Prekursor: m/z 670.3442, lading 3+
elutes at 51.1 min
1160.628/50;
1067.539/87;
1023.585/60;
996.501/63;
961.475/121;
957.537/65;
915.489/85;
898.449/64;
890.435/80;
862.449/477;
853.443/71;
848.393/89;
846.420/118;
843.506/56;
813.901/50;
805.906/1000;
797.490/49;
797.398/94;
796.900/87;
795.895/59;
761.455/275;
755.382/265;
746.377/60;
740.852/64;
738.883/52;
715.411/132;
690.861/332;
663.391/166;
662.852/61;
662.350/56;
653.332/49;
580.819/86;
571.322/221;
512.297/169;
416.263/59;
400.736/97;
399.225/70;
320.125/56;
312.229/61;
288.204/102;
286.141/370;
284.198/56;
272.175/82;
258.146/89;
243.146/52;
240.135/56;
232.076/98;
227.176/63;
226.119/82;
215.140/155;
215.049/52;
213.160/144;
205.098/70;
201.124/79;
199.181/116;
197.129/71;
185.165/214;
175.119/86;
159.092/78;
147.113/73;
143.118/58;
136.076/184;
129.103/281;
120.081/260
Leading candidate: GDILTEGYSTEKGELALGR
Posterior probability: 0.99
Mods: none | Chemical formula: C86H141N23O32 | Monoisotopic mass: 2008.0113 Da | Cleavages seen: 11 of 18 | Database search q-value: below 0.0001 | Precursor neutral mass: 2008.011 Da
Annotated peaks:
1160.628/50 "y11";
1067.539/87 "?";
1023.585/60 "?";
996.501/63 "?";
961.475/121 "?";
957.537/65 "?";
915.489/85 "?";
898.449/64 "?";
890.435/80 "?";
862.449/477 "y16^2+";
853.443/71 "y16-H2O^2+";
848.393/89 "?";
846.420/118 "?";
843.506/56 "y8";
813.901/50 "?";
805.906/1000 "y15^2+";
797.490/49 "?";
797.398/94 "y15-H2O^2+ isotope";
796.900/87 "y15-H2O^2+";
795.895/59 "?";
761.455/275 "?";
755.382/265 "y14^2+";
746.377/60 "y14-H2O^2+";
740.852/64 "b14^2+";
738.883/52 "?";
715.411/132 "y7";
690.861/332 "y13^2+";
663.391/166 "?";
662.852/61 "y12^2+ isotope";
662.350/56 "y12^2+";
653.332/49 "?";
580.819/86 "y11^2+";
571.322/221 "?";
512.297/169 "?";
416.263/59 "y4";
400.736/97 "?";
399.225/70 "b4";
320.125/56 "?";
312.229/61 "?";
288.204/102 "?";
286.141/370 "b3";
284.198/56 "?";
272.175/82 "?";
258.146/89 "a3";
243.146/52 "?";
240.135/56 "?";
232.076/98 "?";
227.176/63 "int IL";
226.119/82 "?";
215.140/155 "int LT";
215.049/52 "?";
213.160/144 "?";
205.098/70 "?";
201.124/79 "?";
199.181/116 "int IL-CO";
197.129/71 "int LT-H2O";
185.165/214 "?";
175.119/86 "y1";
159.092/78 "?";
147.113/73 "?";
143.118/58 "?";
136.076/184 "Y immonium";
129.103/281 "?";
120.081/260 "?"

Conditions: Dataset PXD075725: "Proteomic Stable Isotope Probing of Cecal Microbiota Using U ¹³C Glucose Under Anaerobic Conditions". Experimental condition: organism: mouse cecal microbiota; treatment: 100% U-13C glucose labelling; medium: deoxygenated M9 medium with 0.3 g/L sodium thioglycolate; setting: anaerobic incubation. Enzymatic digestion was performed using trypsin. Peptides were fragmented with HCD and the spectra were recorded on Orbitrap Fusion Lumos.